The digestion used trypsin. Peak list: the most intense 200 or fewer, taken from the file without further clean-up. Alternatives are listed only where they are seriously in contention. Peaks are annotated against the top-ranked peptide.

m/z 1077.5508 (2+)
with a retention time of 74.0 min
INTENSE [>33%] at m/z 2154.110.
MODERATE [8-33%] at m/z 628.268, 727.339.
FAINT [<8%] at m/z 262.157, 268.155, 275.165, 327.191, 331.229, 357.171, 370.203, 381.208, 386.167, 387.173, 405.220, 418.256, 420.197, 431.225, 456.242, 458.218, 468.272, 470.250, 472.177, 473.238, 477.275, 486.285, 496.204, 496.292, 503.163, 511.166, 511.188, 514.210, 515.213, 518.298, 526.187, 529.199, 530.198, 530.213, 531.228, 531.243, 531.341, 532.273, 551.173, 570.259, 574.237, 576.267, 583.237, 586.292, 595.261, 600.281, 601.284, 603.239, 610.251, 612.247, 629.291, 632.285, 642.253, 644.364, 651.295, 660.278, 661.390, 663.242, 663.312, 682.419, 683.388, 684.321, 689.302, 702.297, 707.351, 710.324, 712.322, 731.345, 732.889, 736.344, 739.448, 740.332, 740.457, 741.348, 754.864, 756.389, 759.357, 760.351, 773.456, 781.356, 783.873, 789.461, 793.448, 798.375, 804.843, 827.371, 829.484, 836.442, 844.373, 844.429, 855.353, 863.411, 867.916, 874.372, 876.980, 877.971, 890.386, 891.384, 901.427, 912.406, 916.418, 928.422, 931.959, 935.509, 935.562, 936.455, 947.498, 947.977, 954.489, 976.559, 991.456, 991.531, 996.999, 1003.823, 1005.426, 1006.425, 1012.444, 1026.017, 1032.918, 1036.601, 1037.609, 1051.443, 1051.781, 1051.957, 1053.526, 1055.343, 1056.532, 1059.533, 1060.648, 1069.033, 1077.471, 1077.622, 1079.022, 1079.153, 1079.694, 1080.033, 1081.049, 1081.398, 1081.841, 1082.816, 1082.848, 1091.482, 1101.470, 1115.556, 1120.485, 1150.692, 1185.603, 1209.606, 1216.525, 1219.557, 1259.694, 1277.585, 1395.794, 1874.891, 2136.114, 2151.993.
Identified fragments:
331.23 y3
531.34 y5
739.45 y7
935.56 y9
1036.60 y10
1395.79 y13
531.24 b5
660.28 b6
759.36 b7
890.39 b8
1005.43 b9
1219.56 b11
947.98 b18++
514.21 b5-NH3
741.35 b7-H2O
1101.47 b10-NH3
632.29 a6
1069.03 prec-NH3++
2154.11 prec
740.46 y7 iso1
Peptide call: ESSVQEVMDLTPVAHLSAIK, probability 60%; alternatively other, probability 40%
Measured neutral mass: 2153.087 Da